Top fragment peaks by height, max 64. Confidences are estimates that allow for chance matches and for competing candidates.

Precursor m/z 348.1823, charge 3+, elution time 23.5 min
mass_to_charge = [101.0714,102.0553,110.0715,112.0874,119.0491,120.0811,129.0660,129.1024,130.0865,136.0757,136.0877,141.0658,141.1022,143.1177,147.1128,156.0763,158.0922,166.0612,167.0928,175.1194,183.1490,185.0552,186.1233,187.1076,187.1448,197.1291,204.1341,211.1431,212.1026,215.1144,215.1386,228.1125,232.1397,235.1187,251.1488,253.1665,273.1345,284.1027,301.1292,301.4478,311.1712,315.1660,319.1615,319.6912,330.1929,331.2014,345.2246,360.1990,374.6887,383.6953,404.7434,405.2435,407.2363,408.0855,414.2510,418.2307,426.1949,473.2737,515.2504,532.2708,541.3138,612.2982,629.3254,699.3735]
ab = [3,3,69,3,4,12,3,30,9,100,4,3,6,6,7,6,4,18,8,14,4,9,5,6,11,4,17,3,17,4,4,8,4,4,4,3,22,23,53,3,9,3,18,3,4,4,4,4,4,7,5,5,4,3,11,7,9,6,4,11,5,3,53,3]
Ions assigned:
110.0715: imm(H)
129.1024: y1-H2O
130.0865: y1-NH3
136.0757: imm(Y)
147.1128: y1
212.1026: internal PN
235.1187: internal HP
273.1345: internal YH-CO
301.1292: internal YH
311.1712: internal PNV
315.1660: y5++
319.1615: y2
374.6887: y6-H2O++
383.6953: y6++
418.2307: y3
515.2504: y4-NH3
532.2708: y4
612.2982: y5-NH3
629.3254: y5
Ranked matches: {"IYHPNVD(+57.02)K": 0.65, "IYHPNVDK(+57.02)": 0.10}
These differ only in where the modification sits.

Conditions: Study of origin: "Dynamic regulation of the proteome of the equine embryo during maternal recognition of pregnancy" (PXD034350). Organism of origin: Equus caballus. Experimental condition: material: embryo (conceptus). Protease: trypsin. The fragmentation method was HCD, and the measurements were made on Q Exactive HF.